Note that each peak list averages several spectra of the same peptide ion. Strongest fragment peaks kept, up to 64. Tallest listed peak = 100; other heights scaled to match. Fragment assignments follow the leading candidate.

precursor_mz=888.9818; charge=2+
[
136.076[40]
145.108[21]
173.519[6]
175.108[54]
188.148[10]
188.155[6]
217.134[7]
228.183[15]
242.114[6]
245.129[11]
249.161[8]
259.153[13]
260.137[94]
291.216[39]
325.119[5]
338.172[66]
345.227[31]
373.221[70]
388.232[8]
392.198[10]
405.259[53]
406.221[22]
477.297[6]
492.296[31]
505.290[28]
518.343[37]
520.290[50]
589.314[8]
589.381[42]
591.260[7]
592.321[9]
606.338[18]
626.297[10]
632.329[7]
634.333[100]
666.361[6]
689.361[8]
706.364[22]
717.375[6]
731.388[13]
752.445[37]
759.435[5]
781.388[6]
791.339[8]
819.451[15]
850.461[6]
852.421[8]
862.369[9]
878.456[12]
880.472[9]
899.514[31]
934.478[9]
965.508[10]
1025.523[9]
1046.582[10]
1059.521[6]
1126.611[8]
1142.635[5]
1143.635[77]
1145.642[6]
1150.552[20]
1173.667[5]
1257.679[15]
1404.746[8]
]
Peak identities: 291.22 y1 +K(itraq4) | 405.26 y2 +N | 518.34 y3 +L | 589.38 y4 +A | 752.45 y5 +Y | 899.51 y6 +F | 1046.58 y7 +F | 1143.64 y8 +P | 1257.68 y9 +N | 1404.75 y10 +F | 260.14 b1 +(itraq4)-D | 373.22 b2 +I | 520.29 b3 +F | 634.33 b4 +N | 731.39 b5 +P | 878.46 b6 +F | 1025.52 b7 +F | 388.23 y2-NH3 | 1126.61 y8-NH3 | 345.23 a2 | 492.30 a3 | 606.34 a4 | 850.46 a6 | 880.47 parent-NH3++ | 217.13 PF-CO internal | 245.13 PF internal | 392.20 PFF internal | 626.30 PFFYA internal | 136.08 imm Y | 145.11 cleaved tag
Putative peptide: (itraq4)-DIFNPFFYALNK(itraq4)
Estimated probability: 99%
Modifications: an iTRAQ 4-plex tag on the N-terminus and an iTRAQ 4-plex tag on K12
Calculated monoisotopic mass: 1775.9490 Da
Share of listed intensity explained: 68%
Bond coverage: 11 of 11

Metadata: Species of origin: Plasmodium falciparum. Fragmentation method: HCD.